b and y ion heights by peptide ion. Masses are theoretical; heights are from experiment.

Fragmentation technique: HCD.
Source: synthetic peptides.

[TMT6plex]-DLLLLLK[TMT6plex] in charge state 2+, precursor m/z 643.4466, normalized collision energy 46
345.197 (10000) "b1",
376.276 (6001) "y1",
458.281 (6899) "b2",
489.360 (2700) "y2",
571.365 (7598) "b3",
602.444 (1899) "y3",
684.449 (5801) "b4",
715.528 (1200) "y4",
797.533 (2100) "b5",
828.612 (300) "y5",
910.617 (300) "b6"

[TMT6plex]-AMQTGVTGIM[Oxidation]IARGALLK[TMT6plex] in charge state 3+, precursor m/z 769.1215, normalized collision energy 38
301.207 (7271) "b1",
376.276 (10000) "y1",
432.248 (4141) "b2",
443.805 (909) "y6^2+",
489.360 (5049) "y2",
535.866 (1818) "y8^2+",
560.306 (2827) "b3",
602.444 (2020) "y3",
661.354 (1919) "b4",
673.481 (1919) "y4",
718.376 (3132) "b5",
730.502 (6870) "y5",
817.444 (3435) "b6",
823.005 (808) "y14^2+",
873.529 (1111) "y15^2+",
918.492 (2222) "b7",
937.558 (707) "y16^2+",
975.513 (3535) "b8",
1003.079 (707) "y17^2+",
1088.597 (1212) "b9"

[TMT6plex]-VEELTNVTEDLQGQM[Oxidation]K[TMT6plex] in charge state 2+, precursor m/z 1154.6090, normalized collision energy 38
329.239 (5200) "b1",
376.276 (6401) "y1",
458.281 (5898) "b2",
523.311 (600) "y2",
587.324 (10000) "b3",
700.408 (5400) "b4",
708.391 (1200) "y4",
801.456 (3601) "b5",
915.498 (5200) "b6",
949.534 (1100) "y6",
1014.567 (2800) "b7",
1115.615 (800) "b8",
1244.657 (600) "b9",
1359.684 (1801) "b10"

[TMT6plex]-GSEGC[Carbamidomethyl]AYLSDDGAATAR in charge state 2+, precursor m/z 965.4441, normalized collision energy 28
175.119 (1100) "y1",
246.156 (200) "y2",
287.192 (400) "b1",
347.204 (300) "y3",
374.224 (500) "b2",
418.241 (300) "y4",
503.266 (1899) "b3",
546.299 (10000) "y6",
560.288 (500) "b4",
661.326 (4800) "y7",
720.318 (800) "b5",
776.353 (500) "y8",
791.356 (1100) "b6",
863.385 (1200) "y9",
954.419 (1899) "b7",
976.469 (1000) "y10",
1067.503 (1300) "b8",
1139.533 (600) "y11",
1154.535 (400) "b9",
1210.570 (700) "y12",
1269.562 (2700) "b10",
1384.589 (5498) "b11",
1427.622 (1000) "y14",
1512.647 (400) "b13",
1556.665 (500) "y15",
1583.685 (200) "b14",
1755.769 (300) "b16"

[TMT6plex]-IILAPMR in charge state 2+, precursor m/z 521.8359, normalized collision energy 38
175.119 (7998) "y1",
343.254 (5000) "b1",
403.212 (1600) "y3",
456.338 (4399) "b2",
474.249 (1400) "y4",
569.422 (5698) "b3",
587.333 (2300) "y5",
640.460 (10000) "b4",
700.417 (5298) "y6",
737.512 (600) "b5",
868.553 (1100) "b6"

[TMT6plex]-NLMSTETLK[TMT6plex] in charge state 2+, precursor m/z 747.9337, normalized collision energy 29
344.213 (6699) "b1",
376.276 (10000) "y1",
457.297 (8999) "b2",
489.360 (3301) "y2",
588.338 (6899) "b3",
590.407 (4299) "y3",
675.370 (3999) "b4",
776.417 (2100) "b5",
820.498 (3899) "y5",
905.460 (5298) "b6",
907.530 (9102) "y6",
1006.508 (3201) "b7",
1038.570 (6602) "y7",
1119.592 (3101) "b8",
1151.654 (4299) "y8"

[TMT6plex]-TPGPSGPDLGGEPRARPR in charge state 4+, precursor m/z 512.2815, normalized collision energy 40
175.119 (1200) "y1",
272.172 (600) "y2",
331.218 (3899) "b1",
370.216 (100) "y10^3+",
376.736 (2300) "y6^2+",
428.273 (200) "y3",
440.909 (200) "y12^3+",
441.257 (300) "y7^2+",
469.768 (300) "y8^2+",
485.292 (10000) "b3",
498.278 (2000) "y9^2+",
554.820 (3101) "y10^2+",
612.334 (2100) "y11^2+",
660.860 (1100) "y12^2+",
669.377 (1000) "b5",
689.371 (900) "y13^2+",
726.398 (1100) "b6",
732.887 (1000) "y14^2+",
752.464 (100) "y6",
936.500 (200) "b17^2+",
938.478 (300) "b8"

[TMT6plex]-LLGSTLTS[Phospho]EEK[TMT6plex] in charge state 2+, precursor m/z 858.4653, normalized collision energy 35
343.254 (10000) "b1",
376.276 (9600) "y1",
456.338 (4199) "b2",
505.318 (2500) "y2",
513.360 (2000) "b3",
600.392 (2300) "b4",
634.361 (1899) "y3",
701.440 (2500) "b5",
814.524 (6602) "b6",
915.571 (600) "b7"

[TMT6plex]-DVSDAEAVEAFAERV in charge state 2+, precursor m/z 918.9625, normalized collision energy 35
274.187 (3000) "y2",
345.197 (10000) "b1",
403.230 (400) "y3",
444.266 (3501) "b2",
474.267 (700) "y4",
531.298 (1500) "b3",
621.336 (600) "y5",
646.325 (8901) "b4",
692.373 (4299) "y6",
717.362 (1899) "b5",
821.415 (1100) "y7",
846.404 (4700) "b6",
860.423 (1801) "b14^2+",
917.441 (5200) "b7",
920.484 (800) "y8",
991.521 (2500) "y9",
1016.510 (1899) "b8",
1120.563 (800) "y10",
1145.552 (2400) "b9",
1191.600 (5400) "y11",
1216.589 (1400) "b10",
1306.627 (800) "y12",
1363.658 (500) "b11",
1393.659 (2600) "y13",
1434.695 (200) "b12",
1492.728 (1700) "y14",
1563.738 (300) "b13"